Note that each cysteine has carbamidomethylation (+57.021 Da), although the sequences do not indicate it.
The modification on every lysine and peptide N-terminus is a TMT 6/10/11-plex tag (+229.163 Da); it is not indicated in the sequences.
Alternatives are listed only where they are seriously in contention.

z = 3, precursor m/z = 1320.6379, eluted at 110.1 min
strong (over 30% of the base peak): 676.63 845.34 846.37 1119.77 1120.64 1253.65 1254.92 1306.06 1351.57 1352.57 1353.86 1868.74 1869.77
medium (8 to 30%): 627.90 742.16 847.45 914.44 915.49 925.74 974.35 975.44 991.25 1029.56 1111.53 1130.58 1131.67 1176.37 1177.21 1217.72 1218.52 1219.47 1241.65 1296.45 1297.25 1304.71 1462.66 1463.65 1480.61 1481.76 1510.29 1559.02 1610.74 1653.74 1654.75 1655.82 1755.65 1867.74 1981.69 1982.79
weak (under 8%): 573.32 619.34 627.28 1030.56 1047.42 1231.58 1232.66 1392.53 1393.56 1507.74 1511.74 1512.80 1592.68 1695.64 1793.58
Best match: ETINNLDTSSSDFTILQEIEEPS(ph)LEPENEK (near certain)
Modified residues: phosphorylation on S23
Chemical formula: C161[13C]8H270N37[15N]2O67P
Theoretical neutral mass: 3958.8866 Da
Explained intensity: 52%
Cleavages seen: 17 of 29
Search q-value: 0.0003
Source protein: Scaffold attachment factor B1 (SAFB, Q15424)
Residues: 187-216
Protein's organism: Homo sapiens
Neutral mass: 3958.892 Da
Order not fixed by the main ion series: E1-I3, N4-L6, S11-F13, T14-I15, Q17-E18, S23-L24, P26-E27, N28-K30
Matched peaks: 1351.57 [y9+] | 1253.65 [y9-H3PO4+] | 845.34 [y5+] | 676.63 [y9++] | 1353.86 [b22++] | 846.37 [y5+ iso1] | 1119.77 [b18++] | 1867.74 [b15+] | 914.44 [b6+] | 1029.56 [b7+] | 1176.37 [b19++] | 1130.58 [b8+] | 974.35 [y6+] | 1480.61 [y10+] | 1653.74 [b13+] | 991.25 [b16++] | 627.90 [y8++] | 1217.72 [b9+] | 1131.67 [b8+ iso1] | 915.49 [b6+ iso1] | 1463.65 [y10-NH3+] | 1481.76 [y10+ iso1] | 975.44 [y6+ iso1] | 1304.71 [b10+] | 1462.66 [y10-H2O+] | 627.28 [y9-H3PO4++] | 1047.42 [y15++] | 1512.80 [y11-H3PO4+ iso1] | 573.32 [b3+] | 619.34 [y3+] | 1592.68 [y11-NH3+] | 1511.74 [y11-H3PO4+] | 1030.56 [b7+ iso1] | 1231.58 [b20-H2O++]

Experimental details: Sample organism: Homo sapiens. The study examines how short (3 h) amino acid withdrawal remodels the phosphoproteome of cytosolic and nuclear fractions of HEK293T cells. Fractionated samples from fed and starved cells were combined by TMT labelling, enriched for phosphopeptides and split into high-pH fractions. Recorded for this sample: strain: HEK293T; material: cells; extract: phosphopeptide enrichment (Fe-NTA); fraction: 4. Digest: trypsin. Recorded with CID fragmentation (instrument: Orbitrap Fusion Lumos). Fragments were measured at unit resolution, so match them within 0.5 m/z.